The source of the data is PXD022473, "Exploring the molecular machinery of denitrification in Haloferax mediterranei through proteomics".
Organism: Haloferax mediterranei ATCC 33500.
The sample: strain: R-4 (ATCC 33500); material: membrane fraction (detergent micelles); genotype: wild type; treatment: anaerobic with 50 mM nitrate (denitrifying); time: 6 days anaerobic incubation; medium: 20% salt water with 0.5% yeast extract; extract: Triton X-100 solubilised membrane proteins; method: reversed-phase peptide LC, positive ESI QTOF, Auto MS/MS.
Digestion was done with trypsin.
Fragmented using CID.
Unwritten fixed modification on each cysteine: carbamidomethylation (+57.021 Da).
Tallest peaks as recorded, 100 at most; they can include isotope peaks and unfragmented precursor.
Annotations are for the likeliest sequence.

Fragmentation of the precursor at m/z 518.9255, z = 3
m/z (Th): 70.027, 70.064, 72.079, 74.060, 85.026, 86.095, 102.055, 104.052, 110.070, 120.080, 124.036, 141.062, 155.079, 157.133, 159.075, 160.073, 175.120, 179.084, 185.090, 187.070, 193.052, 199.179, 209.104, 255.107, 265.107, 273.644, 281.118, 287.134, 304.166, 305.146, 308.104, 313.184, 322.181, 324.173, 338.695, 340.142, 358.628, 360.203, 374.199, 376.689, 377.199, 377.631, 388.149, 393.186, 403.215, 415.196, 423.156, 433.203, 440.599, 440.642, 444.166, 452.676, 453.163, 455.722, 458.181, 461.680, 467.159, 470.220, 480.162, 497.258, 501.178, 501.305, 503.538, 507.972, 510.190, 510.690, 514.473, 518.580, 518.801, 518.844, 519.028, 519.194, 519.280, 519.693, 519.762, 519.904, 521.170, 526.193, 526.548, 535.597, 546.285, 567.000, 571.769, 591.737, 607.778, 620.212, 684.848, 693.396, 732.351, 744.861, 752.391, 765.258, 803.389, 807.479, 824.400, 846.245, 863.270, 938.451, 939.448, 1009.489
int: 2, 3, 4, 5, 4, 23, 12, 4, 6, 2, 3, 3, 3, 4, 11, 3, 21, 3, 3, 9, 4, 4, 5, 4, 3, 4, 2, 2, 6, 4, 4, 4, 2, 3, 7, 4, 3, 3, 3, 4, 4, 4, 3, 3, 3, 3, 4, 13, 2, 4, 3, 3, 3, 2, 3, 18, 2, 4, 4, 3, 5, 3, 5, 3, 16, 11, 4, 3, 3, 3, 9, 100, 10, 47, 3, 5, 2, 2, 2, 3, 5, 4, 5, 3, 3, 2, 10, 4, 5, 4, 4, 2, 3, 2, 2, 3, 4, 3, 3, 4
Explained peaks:
* 175.120 = y1 +R
* 304.166 = y2 +E
* 433.203 = y3 +E
* 546.285 = y4 +I
* 273.644 = y4²⁺
* 732.351 = y6 +DA
* 803.389 = y7 +A
* 571.769 = y10²⁺ +HAM
* 684.848 = y12²⁺ +LL
* 187.070 = b2 +GE
* 752.391 = b7
* 376.689 = b7²⁺
* 938.451 = b9 +AD
* 1009.489 = b10 +A
* 287.134 = y2-NH3
* 415.196 = y3-H2O
* 393.186 = y7-H2O²⁺
* 159.075 = a2
* 340.142 = internal-HAM
* 86.095 = immonium L/I
* 102.055 = immonium E
* 104.052 = immonium M
* 110.070 = immonium H
* 939.448 = b9 isotope
Suggested sequence: GELLHAMADAIEER, secure, 99%
Elemental formula: C65H107N19O23S
Calculated monoisotopic mass: 1553.7508 Da
Precursor mass error: +2.5 ppm
Intensity explained: 28%
Backbone bonds with an ion: 9 of 13
Protein: Aldehyde dehydrogenase (aldY5, I3RB84)
Organism: Haloferax mediterranei
Neutral mass: 1553.755 Da